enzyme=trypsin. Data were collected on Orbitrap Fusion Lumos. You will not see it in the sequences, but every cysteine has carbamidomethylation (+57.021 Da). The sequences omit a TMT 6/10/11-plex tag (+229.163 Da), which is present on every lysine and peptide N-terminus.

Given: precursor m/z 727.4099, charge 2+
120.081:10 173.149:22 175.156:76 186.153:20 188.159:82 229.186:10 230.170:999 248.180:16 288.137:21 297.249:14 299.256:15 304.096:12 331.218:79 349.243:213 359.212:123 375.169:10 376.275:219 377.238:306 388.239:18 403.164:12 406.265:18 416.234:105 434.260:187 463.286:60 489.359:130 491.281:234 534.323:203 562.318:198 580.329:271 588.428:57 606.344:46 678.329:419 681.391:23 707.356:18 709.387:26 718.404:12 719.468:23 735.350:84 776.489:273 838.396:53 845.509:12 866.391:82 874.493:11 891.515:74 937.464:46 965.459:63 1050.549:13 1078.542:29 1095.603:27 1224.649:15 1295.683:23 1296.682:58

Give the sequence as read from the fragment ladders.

Precursor record: m/z 727.4099 | charge 2+ | neutral mass 1452.805 Da.

The y ladder begins at 19.018 (water plus a proton) and is read from the C-terminus:
y1 376.275: +357.257 = K(+229.16)
y2 489.359: +113.084 = L/I
y3 588.428: +99.069 = V
y4 719.468: +131.040 = M
y5 776.489: +57.021 = G
y6 891.515: +115.026 = perhaps D
y8 1095.603: +204.088 = a mass that would fit F + G
Subtracting the last y ion from MH+: 358.21 = E with the terminal +229.16

b series, N-terminal end first, starting from the mass of a proton (1.007):
b1 359.212: +358.205 = E with the terminal +229.16
b2 416.234: +57.022 = G
b4 678.329: +262.095 = a mass that would fit D + F, or M + M
b5 735.350: +57.021 = G
b6 866.391: +131.041 = M
b7 965.459: +99.068 = V
b8 1078.542: +113.083 = L/I
What is left from the last b ion to MH+ less water: 357.26 = K(+229.16)

Given the precursor mass, the b ion at 416.234 and the y ion at 891.515 break bonds that are 147.07 apart: F

These steps get as far as EGF(115.026 Da)GMVLK, leaving the gaps open. I and L are not distinguished.

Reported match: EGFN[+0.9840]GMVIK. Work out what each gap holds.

N[+0.9840] accounts for the 115.026 gap (calc. 115.027).
Total: 1452.805 Da calculated, 1452.805 Da from the precursor.

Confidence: 99%
Fragment annotation: [(120.081, "imm(F)"), (230.170, "intact tag"), (288.137, "int GMV"), (304.096, "int N[+0.9840]GM"), (331.218, "a1"), (359.212, "b1"), (376.275, "y1"), (388.239, "a2"), (403.164, "int N[+0.9840]GMV"), (416.234, "b2"), (489.359, "y2"), (588.428, "y3"), (678.329, "b4"), (707.356, "a5"), (718.404, "parent-H2O^2"), (719.468, "y4"), (735.350, "b5"), (776.489, "y5"), (838.396, "a6"), (866.391, "b6"), (874.493, "y6-NH3"), (891.515, "y6"), (937.464, "a7"), (965.459, "b7"), (1050.549, "a8"), (1078.542, "b8"), (1095.603, "y8")]